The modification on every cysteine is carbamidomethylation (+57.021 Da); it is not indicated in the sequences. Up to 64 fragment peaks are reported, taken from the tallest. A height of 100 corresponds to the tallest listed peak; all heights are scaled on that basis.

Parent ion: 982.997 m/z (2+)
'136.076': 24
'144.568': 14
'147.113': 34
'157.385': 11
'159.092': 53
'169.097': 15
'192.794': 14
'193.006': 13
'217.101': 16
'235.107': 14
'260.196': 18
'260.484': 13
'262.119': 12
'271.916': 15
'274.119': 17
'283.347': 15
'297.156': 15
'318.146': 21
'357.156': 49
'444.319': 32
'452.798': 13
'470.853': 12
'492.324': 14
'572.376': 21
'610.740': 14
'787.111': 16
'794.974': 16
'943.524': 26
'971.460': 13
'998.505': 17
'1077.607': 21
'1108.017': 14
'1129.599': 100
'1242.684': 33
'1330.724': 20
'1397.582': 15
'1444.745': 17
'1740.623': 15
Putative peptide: WSTFNSIWEQNQALLK (high)
Protein match: endothelin-converting enzyme 1 (ece2b, A0A8P4KJM0)
Residues: 139-154
Species: Dicentrarchus labrax
Order not fixed by the main ion series: W1-S2, T3-S6, E9-N11, A13-L14
Ions assigned:
mz,ion
147.113,y1+ +K
260.196,y2+ +L
444.319,y4+ +AL
572.376,y5+ +Q
943.524,y8+ +EQN
1129.599,y9+ +W
1242.684,y10+ +I
274.119,b2+ +WS
357.156,b3-H2O+
262.119,internal FN
159.092,imm W

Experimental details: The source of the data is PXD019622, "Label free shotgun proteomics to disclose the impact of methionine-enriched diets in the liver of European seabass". The sample was sourced from Dicentrarchus labrax. The sample: material: liver; time: 85 days of feeding. The protein sample was treated with trypsin for digestion. Acquired on Q Exactive.